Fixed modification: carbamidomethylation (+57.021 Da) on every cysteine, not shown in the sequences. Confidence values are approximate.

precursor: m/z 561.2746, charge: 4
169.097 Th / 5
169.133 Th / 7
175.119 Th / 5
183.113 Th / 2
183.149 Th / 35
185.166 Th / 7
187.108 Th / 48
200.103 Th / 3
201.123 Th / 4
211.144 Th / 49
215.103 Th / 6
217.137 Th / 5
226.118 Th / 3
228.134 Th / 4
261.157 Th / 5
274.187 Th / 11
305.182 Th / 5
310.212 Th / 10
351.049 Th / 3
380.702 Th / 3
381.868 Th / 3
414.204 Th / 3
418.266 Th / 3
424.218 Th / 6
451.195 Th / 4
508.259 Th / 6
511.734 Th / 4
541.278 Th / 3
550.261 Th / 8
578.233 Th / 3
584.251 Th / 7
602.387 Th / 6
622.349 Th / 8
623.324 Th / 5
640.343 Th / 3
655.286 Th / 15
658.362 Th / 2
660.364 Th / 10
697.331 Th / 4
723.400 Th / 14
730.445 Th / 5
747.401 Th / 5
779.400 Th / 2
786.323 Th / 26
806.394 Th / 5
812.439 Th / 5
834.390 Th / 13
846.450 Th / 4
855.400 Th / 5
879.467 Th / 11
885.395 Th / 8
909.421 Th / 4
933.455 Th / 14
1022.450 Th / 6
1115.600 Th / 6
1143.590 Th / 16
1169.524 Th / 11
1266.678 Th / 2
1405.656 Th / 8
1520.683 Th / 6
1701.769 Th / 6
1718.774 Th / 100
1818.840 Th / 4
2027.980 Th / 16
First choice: DVPLVPTDHVFHVMACYNK - almost certain
Mods: only the fixed ones
Calculated monoisotopic mass: 2241.0711 Da
Matched intensity: 63%
Cleavages seen: 13 of 18
Peak assignments: {"y14": 1718.77, "int. PL": 211.14, "a2": 187.11, "int. PL-CO": 183.15, "y6": 786.32, "y17": 2027.98, "y5": 655.29, "y9": 1169.52, "int. VPL": 310.21, "y7": 885.40, "y11": 1405.66, "int. PTDHV": 550.26, "y4": 584.25, "y14-NH3": 1701.77, "y3": 424.22, "y8": 1022.45, "y12": 1520.68, "b2": 215.10, "y2": 261.16, "y15²⁺": 909.42, "int. PTDH": 451.20, "y8²⁺": 511.73, "b16": 1818.84, "int. PTDHVF": 697.33}

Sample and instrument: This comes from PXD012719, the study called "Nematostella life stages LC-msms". Sample origin: Nematostella vectensis. The digesting enzyme was trypsin. Instrument used: Q Exactive. Note that fragments of known charge are reported as if singly charged.